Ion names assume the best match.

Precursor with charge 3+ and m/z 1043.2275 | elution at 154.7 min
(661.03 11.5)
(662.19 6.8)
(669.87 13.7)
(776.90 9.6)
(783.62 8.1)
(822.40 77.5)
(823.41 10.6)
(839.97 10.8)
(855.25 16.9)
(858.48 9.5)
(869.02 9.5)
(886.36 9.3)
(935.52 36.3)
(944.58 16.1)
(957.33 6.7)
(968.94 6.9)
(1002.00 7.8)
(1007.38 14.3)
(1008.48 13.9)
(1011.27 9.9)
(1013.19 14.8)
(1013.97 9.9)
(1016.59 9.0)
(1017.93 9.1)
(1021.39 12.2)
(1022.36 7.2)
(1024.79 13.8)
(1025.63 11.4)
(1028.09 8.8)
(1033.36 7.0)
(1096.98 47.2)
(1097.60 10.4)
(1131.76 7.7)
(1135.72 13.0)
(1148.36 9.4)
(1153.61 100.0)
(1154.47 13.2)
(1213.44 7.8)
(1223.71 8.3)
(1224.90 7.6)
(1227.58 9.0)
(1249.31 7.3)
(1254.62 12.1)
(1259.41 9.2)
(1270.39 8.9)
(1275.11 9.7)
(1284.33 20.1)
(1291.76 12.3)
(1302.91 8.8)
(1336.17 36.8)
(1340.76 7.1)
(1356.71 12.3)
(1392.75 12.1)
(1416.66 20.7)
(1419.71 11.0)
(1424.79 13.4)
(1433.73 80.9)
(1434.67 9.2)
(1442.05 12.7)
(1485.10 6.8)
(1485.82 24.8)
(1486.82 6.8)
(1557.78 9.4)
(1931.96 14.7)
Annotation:
1153.61	y21++
1433.73	b24++
822.40	b5
1096.98	y20++
1336.17	y24++
935.52	b6
1284.33	b21++
855.25	b13++
1424.79	b24-H2O++
1135.72	b18++
1356.71	b10
1392.75	y25++
1254.62	y23++
1419.71	y13
823.41	b5 isotope
858.48	y8
886.36	y16++
1227.58	b20++
Candidates, best first:
- [TMT6plex]-NIYSDIPPQVPVRPISYTPSIPSDSR (0.90)
Formula: C138[13C]4H224N35[15N]O43; Intensity explained: 52%; Bonds covered: 11 of 25; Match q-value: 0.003; Organism: Homo sapiens; Measured neutral mass: 3126.661 Da

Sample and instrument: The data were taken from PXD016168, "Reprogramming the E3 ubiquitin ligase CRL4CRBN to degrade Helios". Organism of origin: Homo sapiens. Recorded for this sample: run type: fraction series; strain: Jurkat; material: cells; health: T-cell acute lymphoblastic leukemia cell line; time: 4 hours; tmt channels: vehicle (DMSO) x3, ALV1 1 µM, ALV2 1 µM; fraction: 2. The digestion used trypsin. Which instrument and fragmentation? Orbitrap Fusion Lumos and CID. Fragment m/z values are accurate only to about 0.5.